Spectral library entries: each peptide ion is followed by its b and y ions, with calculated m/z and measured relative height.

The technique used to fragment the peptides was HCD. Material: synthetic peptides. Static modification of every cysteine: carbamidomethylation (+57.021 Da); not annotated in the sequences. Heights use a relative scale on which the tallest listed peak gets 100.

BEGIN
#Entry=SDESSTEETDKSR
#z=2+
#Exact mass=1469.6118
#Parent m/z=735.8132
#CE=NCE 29
m/z	Intensität	Zuordnung
175.119	5	y1
203.066	13	b2
262.151	2	y2
332.109	12	b3
390.246	10	y3
419.141	5	b4
483.230	2	y8^2+
505.273	5	y4
526.746	7	y9^2+
570.262	16	y10^2+
606.321	10	y5
634.784	17	y11^2+
692.297	7	y12^2+
735.363	100	y6
864.406	11	y7
965.453	17	y8
1052.485	19	y9
1139.517	17	y10
1268.560	3	y11
END

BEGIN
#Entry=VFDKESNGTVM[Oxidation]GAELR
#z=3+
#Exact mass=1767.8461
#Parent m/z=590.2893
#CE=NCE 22
m/z	Intensität	Zuordnung
175.119	2	y1
247.144	17	b2
288.203	10	y2
346.673	39	y6^2+
362.171	4	b3
396.208	40	y7^2+
417.246	8	y3
439.206	2	b8^2+
446.731	5	y8^2+
475.242	5	y9^2+
488.283	8	y4
489.730	17	b9^2+
532.264	2	y10^2+
539.264	14	b10^2+
545.304	72	y5
612.782	14	b11^2+
619.309	2	b5
641.293	5	b12^2+
676.811	2	b13^2+
692.340	100	y6
704.348	5	y13^2+
741.332	2	b14^2+
761.862	42	y14^2+
791.408	24	y7
820.384	6	b7
835.396	20	y15^2+
877.405	5	b8
978.453	22	b9
1077.521	10	b10
END

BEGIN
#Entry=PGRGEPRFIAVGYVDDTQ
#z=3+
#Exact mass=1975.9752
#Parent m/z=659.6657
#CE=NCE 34
m/z	Intensität	Zuordnung
147.076	67	y1
248.124	25	y2
249.127	2	b5^2+
311.183	5	b3
375.704	5	b7^2+
449.238	2	b8^2+
497.247	28	b5
505.780	3	b9^2+
541.299	12	b10^2+
590.833	14	b11^2+
619.344	47	b12^2+
700.875	74	b13^2+
750.401	24	b7
807.923	48	b15^2+
865.436	100	b16^2+
915.960	8	b17^2+
1383.690	1	y12
END

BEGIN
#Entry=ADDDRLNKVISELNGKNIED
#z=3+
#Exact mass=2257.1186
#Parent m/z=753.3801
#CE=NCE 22
m/z	Intensität	Zuordnung
514.262	100	b9^2+
570.804	100	b10^2+
735.383	100	b13^2+
902.458	100	y8
998.527	100	b18^2+
END

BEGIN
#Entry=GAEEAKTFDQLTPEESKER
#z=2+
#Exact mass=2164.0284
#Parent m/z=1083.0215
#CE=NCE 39
m/z	Intensität	Zuordnung
129.066	47	b2
175.119	46	y1
258.108	59	b3
304.162	12	y2
387.151	36	b4
432.257	11	y3
458.188	18	b5
475.217	1	b9^2+
519.289	53	y4
586.283	4	b6
646.312	1	b12^2+
648.331	36	y5
687.331	19	b7
759.360	2	b14^2+
777.374	6	y6
834.399	5	b8
854.431	2	y14^2+
874.427	100	y7
931.444	21	b17^2+
949.426	3	b9
975.474	41	y8
1077.485	1	b10
1088.558	29	y9
1216.617	59	y10
1331.644	31	y11
1478.712	33	y12
1517.712	2	b14
1579.760	46	y13
1707.855	9	y14
1778.892	4	y15
END

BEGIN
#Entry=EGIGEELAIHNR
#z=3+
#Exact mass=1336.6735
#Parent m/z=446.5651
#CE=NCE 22
m/z	Intensität	Zuordnung
175.119	3	y1
187.071	10	b2
289.162	3	y2
300.155	2	b3
305.675	5	y5^2+
362.217	7	y6^2+
426.221	8	y3
426.738	25	y7^2+
491.259	20	y8^2+
519.770	100	y9^2+
539.305	6	y4
576.312	7	y10^2+
604.823	4	y11^2+
610.342	7	y5
723.426	2	y6
852.469	2	y7
END

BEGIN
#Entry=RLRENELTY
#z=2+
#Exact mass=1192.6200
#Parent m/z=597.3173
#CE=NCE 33
m/z	Intensität	Zuordnung
182.081	43	y1
270.192	3	b2
278.172	10	b4^2+
283.129	55	y2
335.193	16	b5^2+
396.213	2	y3
399.714	100	b6^2+
426.294	12	b3
456.257	43	b7^2+
506.780	51	b8^2+
555.336	2	b4
669.379	3	b5
798.422	4	b6
911.506	4	b7
924.442	4	y7
1012.553	2	b8
1037.526	10	y8
END